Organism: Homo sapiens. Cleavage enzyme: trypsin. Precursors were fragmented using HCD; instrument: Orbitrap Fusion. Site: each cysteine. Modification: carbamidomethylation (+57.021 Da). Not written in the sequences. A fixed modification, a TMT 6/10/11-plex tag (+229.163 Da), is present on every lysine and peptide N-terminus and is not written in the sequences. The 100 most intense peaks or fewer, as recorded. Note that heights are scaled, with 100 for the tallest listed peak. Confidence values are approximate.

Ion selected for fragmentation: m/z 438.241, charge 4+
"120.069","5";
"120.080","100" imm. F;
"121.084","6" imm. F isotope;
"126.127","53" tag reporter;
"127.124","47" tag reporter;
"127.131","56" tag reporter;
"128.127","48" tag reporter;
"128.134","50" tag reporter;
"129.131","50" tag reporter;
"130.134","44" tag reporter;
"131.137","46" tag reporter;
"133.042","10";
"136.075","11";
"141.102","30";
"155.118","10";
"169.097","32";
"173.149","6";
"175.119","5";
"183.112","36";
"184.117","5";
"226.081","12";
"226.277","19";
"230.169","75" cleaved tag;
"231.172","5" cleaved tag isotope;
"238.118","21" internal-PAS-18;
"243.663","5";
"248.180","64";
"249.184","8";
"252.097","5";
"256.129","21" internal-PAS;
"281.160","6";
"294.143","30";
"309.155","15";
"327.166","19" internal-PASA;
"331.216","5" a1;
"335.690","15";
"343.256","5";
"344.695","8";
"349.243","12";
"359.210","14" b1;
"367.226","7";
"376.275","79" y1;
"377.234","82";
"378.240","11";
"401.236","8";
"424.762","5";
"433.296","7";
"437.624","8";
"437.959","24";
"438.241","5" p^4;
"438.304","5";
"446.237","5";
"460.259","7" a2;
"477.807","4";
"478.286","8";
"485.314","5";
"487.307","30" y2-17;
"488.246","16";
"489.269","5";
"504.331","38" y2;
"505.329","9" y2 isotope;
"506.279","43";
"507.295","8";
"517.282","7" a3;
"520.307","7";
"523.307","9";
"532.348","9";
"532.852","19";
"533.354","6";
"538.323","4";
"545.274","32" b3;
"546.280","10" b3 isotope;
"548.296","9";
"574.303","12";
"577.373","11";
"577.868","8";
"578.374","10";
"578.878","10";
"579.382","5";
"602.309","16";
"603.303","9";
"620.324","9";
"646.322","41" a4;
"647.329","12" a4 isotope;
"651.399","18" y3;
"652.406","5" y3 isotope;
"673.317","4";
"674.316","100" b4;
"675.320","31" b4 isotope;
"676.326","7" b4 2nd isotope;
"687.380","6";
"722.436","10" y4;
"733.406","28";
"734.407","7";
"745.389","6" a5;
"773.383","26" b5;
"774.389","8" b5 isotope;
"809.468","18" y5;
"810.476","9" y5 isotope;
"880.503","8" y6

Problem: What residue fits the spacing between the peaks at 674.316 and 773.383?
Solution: The step is 99.067; valine (V) has residue mass 99.068 and matches it.

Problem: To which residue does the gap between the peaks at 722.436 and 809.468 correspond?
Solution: Here the gap is 87.032, a match for serine (S) with its residue mass of 87.032.

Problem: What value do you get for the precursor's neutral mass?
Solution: 1748.935 Da, i.e. (m/z − 1.00728) × 4.

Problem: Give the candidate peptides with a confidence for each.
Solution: EEGEVPASAFQK
Chance of being right: 99%

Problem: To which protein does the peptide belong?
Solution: Caveolae-associated protein 3 (CAVIN3, Q969G5), residues 129 to 140.

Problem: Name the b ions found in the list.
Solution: b1, b3, b4 and b5.

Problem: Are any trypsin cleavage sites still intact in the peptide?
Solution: No missed sites.